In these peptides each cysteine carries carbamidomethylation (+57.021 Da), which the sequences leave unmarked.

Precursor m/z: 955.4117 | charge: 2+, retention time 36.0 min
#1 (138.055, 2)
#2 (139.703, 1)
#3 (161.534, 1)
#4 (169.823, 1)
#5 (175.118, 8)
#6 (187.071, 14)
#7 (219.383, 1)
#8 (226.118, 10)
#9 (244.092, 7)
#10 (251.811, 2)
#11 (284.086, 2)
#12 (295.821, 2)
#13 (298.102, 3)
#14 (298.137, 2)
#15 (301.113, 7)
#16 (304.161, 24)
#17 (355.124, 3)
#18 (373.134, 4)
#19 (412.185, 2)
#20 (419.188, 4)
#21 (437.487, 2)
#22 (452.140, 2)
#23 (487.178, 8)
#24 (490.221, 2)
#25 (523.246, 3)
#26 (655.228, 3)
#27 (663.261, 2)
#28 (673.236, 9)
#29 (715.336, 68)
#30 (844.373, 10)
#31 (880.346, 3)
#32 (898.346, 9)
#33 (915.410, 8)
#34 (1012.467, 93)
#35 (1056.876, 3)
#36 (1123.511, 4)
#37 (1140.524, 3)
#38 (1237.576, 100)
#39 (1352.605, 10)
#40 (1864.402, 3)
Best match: GEGEGQDPQPAEPQADER
Chance of being right: 99%
Chemical formula: C76H116N24O34 | Monoisotopic mass: 1908.8086 Da | Precursor error: +0.1 ppm | Share of listed intensity explained: 91% | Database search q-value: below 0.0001 | Neutral mass: 1908.809 Da
Ion assignments:
y1+	175.118
b2+	187.071
int PQ	226.118
b3+	244.092
int PAE	298.137
int GQD	301.113
y2+	304.161
b4-H2O+	355.124
b4+	373.134
y3+	419.188
y4+	490.221
int PQPAE	523.246
b7-H2O+	655.228
b7+	673.236
y6+	715.336
y7+	844.373
b9-H2O+	880.346
b9+	898.346
y8+	915.410
y9+	1012.467
y10+	1140.524
y11+	1237.576
y12+	1352.605

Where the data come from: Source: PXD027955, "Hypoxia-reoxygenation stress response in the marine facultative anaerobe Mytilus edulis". The sample was obtained from Mytilus edulis. Conditions of this sample: material: digestive gland mitochondria; extract: phosphoprotein enrichment; treatment: hypoxia-reoxygenation (10 min anoxia, 15 min reoxygenation). The proteins were cleaved with trypsin. Measurements were performed with Q Exactive as the instrument.